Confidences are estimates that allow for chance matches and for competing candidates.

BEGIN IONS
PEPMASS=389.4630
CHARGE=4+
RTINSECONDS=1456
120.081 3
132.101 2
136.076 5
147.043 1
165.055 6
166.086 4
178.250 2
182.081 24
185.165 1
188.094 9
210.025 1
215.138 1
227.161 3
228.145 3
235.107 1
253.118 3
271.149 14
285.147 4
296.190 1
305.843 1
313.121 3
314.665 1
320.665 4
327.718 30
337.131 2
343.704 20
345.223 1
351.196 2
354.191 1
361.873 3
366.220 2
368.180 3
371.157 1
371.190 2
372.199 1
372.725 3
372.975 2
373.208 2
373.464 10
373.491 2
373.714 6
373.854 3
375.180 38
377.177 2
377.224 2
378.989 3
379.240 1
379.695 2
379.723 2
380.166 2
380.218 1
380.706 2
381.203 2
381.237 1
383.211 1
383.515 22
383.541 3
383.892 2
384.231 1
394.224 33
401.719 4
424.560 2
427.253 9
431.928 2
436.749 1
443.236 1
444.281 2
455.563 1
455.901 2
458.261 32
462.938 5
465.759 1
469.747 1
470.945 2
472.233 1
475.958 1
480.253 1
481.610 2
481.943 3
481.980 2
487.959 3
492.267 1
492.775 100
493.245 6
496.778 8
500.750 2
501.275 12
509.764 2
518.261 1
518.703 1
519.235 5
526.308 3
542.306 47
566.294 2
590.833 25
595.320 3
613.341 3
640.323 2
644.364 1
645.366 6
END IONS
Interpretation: RAM[+15.9949]PPAITPSRRW
Certainty: high
Close rivals: none close
PTMs: oxidation on M3 | Molecular formula: C68H111N23O17S | Mass error: -1.3 ppm | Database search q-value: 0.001 | Precursor neutral mass: 1553.823 Da | Order not shown by the fragments: R1-A2, P9-W13
Peak labels:
188.094: b3^2
228.145: b2
285.147: b5^2
305.843: y7^3
320.665: b6^2
351.196: y5^2
361.873: y9^3
373.464: precursor-CH4SO^4
373.714: precursor-CH4SO^4 M+1
375.180: b3
394.224: y10^3
401.719: y6^2
443.236: y11^3
458.261: y7^2
472.233: b4
542.306: y9^2
590.833: y10^2
640.323: b6

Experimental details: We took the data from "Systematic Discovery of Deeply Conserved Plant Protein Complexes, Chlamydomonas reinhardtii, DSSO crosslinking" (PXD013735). Organism: Chlamydomonas reinhardtii. Co-fractionation and crosslinking mass spectrometry to discover conserved protein complexes in Chlamydomonas reinhardtii. A native cell extract was separated by size exclusion chromatography. Each fraction was crosslinked with DSSO and digested with trypsin or chymotrypsin, and each digest was run twice. The sample: run type: fraction series; strain: UTEX 90; material: whole-cell native extract; treatment: DSSO crosslinking (0.5 mM, 1 hour); extract: size exclusion chromatography fraction of native extract; fraction: SEC fraction 15. Cleavage enzyme: chymotrypsin. Instrument used: Orbitrap Fusion Lumos. Fragmentation used: CID.